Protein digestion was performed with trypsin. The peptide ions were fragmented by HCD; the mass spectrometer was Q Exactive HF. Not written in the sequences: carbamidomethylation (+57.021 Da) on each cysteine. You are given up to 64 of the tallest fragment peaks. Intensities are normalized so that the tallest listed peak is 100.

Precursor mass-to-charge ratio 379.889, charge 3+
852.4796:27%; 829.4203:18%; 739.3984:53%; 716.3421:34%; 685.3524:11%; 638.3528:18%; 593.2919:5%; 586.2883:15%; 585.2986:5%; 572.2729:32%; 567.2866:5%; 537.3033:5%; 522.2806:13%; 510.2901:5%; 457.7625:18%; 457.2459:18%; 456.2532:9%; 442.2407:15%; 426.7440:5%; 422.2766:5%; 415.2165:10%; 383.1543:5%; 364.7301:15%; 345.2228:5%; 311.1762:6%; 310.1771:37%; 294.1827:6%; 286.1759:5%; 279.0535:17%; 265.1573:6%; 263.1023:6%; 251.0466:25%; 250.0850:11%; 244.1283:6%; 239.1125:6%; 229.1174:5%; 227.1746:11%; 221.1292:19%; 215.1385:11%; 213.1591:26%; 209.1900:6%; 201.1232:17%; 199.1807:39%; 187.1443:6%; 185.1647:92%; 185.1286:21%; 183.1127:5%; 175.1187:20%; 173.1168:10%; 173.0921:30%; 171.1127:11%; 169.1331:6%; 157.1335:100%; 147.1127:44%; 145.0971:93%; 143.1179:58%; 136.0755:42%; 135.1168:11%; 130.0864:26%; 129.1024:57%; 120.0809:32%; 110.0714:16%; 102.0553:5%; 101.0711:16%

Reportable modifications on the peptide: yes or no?
None.

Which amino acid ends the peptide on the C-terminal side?
That is lysine (K).

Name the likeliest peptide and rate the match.
1. TAILTTDKFK (high)

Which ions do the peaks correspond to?
y1 at 147.1127; y2 at 294.1827; y3 at 422.2766; y4 at 537.3033; y5 at 638.3528; y6 at 739.3984; y7 at 852.4796; y7 2+ at 426.7440; b2 at 173.0921; b3 at 286.1759; y1-H2O at 129.1024; y1-NH3 at 130.0864; y9-NH3 2+ at 510.2901; a2 at 145.0971; imm F at 120.0809

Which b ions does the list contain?
b2 and b3.

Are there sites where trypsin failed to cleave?
1, C-terminal to K8.

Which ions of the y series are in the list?
y1, y2, y3, y4, y5, y6 and y7.